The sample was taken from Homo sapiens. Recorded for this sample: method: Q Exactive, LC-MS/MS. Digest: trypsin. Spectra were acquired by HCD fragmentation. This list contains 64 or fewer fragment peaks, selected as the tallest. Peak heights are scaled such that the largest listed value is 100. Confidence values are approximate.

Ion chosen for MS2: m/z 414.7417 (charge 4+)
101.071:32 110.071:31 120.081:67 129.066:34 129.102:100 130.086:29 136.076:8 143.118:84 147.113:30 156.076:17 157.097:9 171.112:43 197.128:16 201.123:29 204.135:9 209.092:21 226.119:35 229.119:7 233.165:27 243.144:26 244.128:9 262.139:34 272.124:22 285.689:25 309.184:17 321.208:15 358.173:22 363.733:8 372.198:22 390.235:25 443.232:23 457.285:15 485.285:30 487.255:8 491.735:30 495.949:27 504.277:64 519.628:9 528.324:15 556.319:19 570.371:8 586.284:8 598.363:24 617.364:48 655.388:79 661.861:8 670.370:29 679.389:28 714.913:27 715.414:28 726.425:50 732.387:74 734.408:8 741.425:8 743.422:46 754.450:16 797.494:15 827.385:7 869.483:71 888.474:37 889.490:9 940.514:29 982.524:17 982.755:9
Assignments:
  147.113 y1
  262.139 y2
  390.235 y3
  504.277 y4
  617.364 y5
  309.184 y5^2
  732.387 y6
  888.474 y8
  679.389 y12^2
  714.913 y13^2
  743.422 y14^2
  495.949 y14^3
  519.628 y15^3
  171.112 b2
  655.388 b7
  129.102 y1-18
  130.086 y1-17
  244.128 y2-18
  487.255 y4-17
  734.408 y14-18^2
  143.118 a2
  101.071 internal-AG-28
  129.066 internal-AG
  157.097 internal-GV
  201.123 internal-DI-28
  229.119 internal-DI
  243.144 internal-NK
  272.124 internal-GVD
  358.173 internal-NKD
  372.198 internal-GASR
  715.414 y13^2 M+1
Interpretation: VAGASRIIGVDINKDK
ID confidence: 0.99
Elemental formula: C71H126N22O23; Calculated mass: 1654.9366 Da; Precursor error: +0.6 ppm; Explained intensity: 59%; Bonds covered: 12 of 15; Species: Homo sapiens; Measured neutral mass: 1654.938 Da; Order not fixed by the main ion series: S5-I7, G9-V10